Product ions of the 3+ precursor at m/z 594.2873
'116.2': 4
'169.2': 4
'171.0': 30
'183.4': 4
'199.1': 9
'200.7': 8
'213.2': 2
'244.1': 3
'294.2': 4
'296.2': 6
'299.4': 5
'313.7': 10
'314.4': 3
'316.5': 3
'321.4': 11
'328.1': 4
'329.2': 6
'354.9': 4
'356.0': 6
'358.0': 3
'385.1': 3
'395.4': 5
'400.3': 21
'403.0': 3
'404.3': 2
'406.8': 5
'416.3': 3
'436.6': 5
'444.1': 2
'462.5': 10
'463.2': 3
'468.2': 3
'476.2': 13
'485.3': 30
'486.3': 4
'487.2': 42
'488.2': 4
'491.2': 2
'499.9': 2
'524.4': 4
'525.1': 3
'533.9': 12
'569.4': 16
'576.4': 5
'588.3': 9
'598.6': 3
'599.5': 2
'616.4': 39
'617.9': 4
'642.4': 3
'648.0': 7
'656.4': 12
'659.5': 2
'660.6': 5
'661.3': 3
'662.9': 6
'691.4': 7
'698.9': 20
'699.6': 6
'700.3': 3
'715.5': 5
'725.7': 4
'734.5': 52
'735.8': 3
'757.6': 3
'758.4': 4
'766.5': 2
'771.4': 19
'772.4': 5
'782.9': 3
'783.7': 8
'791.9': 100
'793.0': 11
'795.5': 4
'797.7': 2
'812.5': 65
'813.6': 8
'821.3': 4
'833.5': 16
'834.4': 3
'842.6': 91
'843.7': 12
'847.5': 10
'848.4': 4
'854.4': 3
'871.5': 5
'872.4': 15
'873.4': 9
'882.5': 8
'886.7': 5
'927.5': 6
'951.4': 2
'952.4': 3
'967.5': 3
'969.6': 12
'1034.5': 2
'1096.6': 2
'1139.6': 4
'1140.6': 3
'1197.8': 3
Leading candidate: PTDATRPDDPVESPGAR - 99%
Calculated mass: 1779.8388 Da
Error: +0.7 ppm
Intensity explained: 64%
Taxon: Methylorubrum extorquens
Peptide ends: one end was not made by the enzyme
Order not shown by the fragments: T5-R6, P7-D8, P14-R17
Peak labels: y4+ (400.3), y4++ (200.7), y5+ (487.2), y6+ (616.4), y7+ (715.5), y8+ (812.5), y8++ (406.8), y9+ (927.5), y11+ (1139.6), y13++ (698.9), y14++ (734.5), y15++ (791.9), y16++ (842.6), b2+ (199.1), b4+ (385.1), b6+ (642.4), b8+ (854.4), b9+ (969.6), b9++ (485.3), b10++ (533.9), b13++ (691.4), y16-H2O++ (833.5), b3-H2O+ (296.2), b5-H2O+ (468.2), b9-H2O++ (476.2), a2+ (171.0), parent-H2O+++ (588.3), y5+ iso1 (488.2), y8+ iso1 (813.6), y11+ iso1 (1140.6)

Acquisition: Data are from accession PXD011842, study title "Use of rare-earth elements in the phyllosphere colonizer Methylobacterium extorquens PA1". Sample organism: Methylorubrum extorquens PA1. Recorded for this sample: strain: PA1; material: bacterial cells; setting: in planta (Arabidopsis thaliana phyllosphere). The proteins were cleaved with trypsin. The peptide ions were fragmented by HCD; the mass spectrometer was Orbitrap Fusion. Fragment masses are of low resolution, good to about 0.5 m/z.